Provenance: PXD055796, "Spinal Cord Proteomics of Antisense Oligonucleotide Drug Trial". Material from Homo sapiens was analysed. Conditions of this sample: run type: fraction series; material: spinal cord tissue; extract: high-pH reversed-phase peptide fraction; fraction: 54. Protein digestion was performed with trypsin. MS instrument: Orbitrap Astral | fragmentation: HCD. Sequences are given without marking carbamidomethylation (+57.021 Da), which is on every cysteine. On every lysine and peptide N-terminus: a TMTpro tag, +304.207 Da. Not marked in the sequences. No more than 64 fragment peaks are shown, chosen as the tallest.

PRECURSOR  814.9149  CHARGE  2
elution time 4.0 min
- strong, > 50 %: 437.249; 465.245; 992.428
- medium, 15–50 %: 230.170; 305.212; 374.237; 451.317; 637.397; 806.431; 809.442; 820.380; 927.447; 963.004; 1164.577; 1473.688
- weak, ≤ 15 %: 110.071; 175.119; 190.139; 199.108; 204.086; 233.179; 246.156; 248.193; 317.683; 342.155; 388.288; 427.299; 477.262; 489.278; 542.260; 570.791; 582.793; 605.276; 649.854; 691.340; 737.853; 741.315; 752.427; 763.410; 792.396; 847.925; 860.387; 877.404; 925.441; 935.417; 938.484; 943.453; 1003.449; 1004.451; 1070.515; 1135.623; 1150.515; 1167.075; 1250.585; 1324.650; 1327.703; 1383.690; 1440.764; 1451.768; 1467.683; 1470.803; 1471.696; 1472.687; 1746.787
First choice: CPEEGDWK (prob. 99%)
PTMs: only the fixed ones
Molecular formula: C59[13C]14H111N13[15N]4O22S
Theoretical neutral mass: 1627.8161 Da
Precursor mass error: -0.5 ppm
Cleavages seen: 6 of 7
Protein match: Microtubule-associated protein 1B (MAP1B, P46821)
Residues whose order the peaks leave open: P2-E3
Marked peaks: 451.317 = y1; 637.397 = y2; 752.427 = y3; 809.442 = y4; 938.484 = y5; 1164.577 = y7; 582.793 = y7++; 465.245 = b1; 691.340 = b3; 820.380 = b4; 877.404 = b5; 992.428 = b6; 437.249 = a1; 305.212 = cleaved tag